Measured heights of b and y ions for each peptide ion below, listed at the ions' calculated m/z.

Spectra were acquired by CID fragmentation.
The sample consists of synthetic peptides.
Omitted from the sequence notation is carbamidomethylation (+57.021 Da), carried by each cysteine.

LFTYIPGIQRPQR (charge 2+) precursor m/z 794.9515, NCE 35
261.160|5 (b2)
362.207|16 (b3)
399.241|4 (y6^2)
400.230|100 (y3)
476.278|26 (y8^2)
525.271|8 (b4)
532.820|12 (y9^2)
556.331|5 (y4)
595.340|1 (b10^2)
614.352|7 (y10^2)
638.355|9 (b5)
664.875|12 (y11^2)
684.390|4 (y5)
707.896|3 (b12^2)
735.408|4 (b6)
738.410|11 (y12^2)
854.495|5 (y7)
951.548|68 (y8)
1033.572|3 (b9)
1064.632|5 (y9)
1189.673|16 (b10)
1227.696|3 (y10)
1328.743|3 (y11)
1414.784|12 (b12)

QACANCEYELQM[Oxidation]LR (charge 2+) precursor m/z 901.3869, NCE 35
288.203|15 (y2)
360.134|3 (b3)
435.238|44 (y3)
545.214|15 (b5)
563.297|100 (y4)
676.381|82 (y5)
686.305|9 (y10^2)
705.244|3 (b6)
721.824|6 (y11^2)
801.839|74 (y12^2)
805.424|79 (y6)
834.287|6 (b7)
837.358|24 (y13^2)
968.487|65 (y7)
997.350|12 (b8)
1097.530|32 (y8)
1126.393|12 (b9)
1239.477|26 (b10)
1257.560|41 (y9)
1367.536|12 (b11)
1371.603|29 (y10)
1442.640|18 (y11)
1602.671|6 (y12)
1627.655|12 (b13)

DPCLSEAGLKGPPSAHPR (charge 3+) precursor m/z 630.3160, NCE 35
213.087|2 (b2)
272.172|2 (y2)
373.118|13 (b3)
381.206|7 (y7^2)
409.717|12 (y8^2)
473.764|7 (y9^2)
480.268|1 (y4)
486.202|11 (b4)
530.307|3 (y10^2)
536.261|1 (b10^2)
558.817|12 (y11^2)
564.771|5 (b11^2)
567.300|4 (y5)
573.234|9 (b5)
594.336|33 (y12^2)
613.298|14 (b12^2)
658.857|16 (y13^2)
664.353|13 (y6)
702.276|100 (b6)
740.859|1 (b15^2)
758.915|38 (y15^2)
761.405|7 (y7)
773.313|9 (b7)
809.388|4 (b16^2)
818.427|12 (y8)
830.335|6 (b8)
838.930|29 (y16^2)
887.457|1 (y17^2)
943.419|6 (b9)
946.522|1 (y9)
1071.514|1 (b10)
1128.535|2 (b11)

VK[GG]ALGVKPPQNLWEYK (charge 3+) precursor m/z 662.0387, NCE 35
292.182|2 (b5^2)
310.176|17 (y2)
313.153|5 (y4^2)
342.214|14 (b2)
413.251|10 (b3)
439.219|1 (y3)
454.290|3 (b8^2)
502.816|2 (b9^2)
526.335|8 (b4)
539.272|1 (y8^2)
566.846|3 (b10^2)
583.356|4 (b5)
587.798|77 (y9^2)
623.867|11 (b11^2)
625.298|5 (y4)
651.846|15 (y10^2)
680.409|2 (b12^2)
682.425|22 (b6)
701.380|3 (y11^2)
729.891|42 (y12^2)
738.382|1 (y5)
773.449|4 (b13^2)
786.433|63 (y13^2)
810.520|6 (b7)
821.951|100 (y14^2)
837.970|17 (b14^2)
852.425|2 (y6)
919.502|3 (b15^2)
943.020|5 (y15^2)
1077.536|5 (y8)
1174.589|25 (y9)
1302.684|2 (y10)

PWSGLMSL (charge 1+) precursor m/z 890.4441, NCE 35
284.139|13 (b2)
350.174|4 (y3)
371.171|21 (b3)
428.193|13 (b4)
520.280|2 (y5)
541.277|58 (b5)
607.312|24 (y6)
672.317|100 (b6)
759.349|60 (b7)
793.391|7 (y7)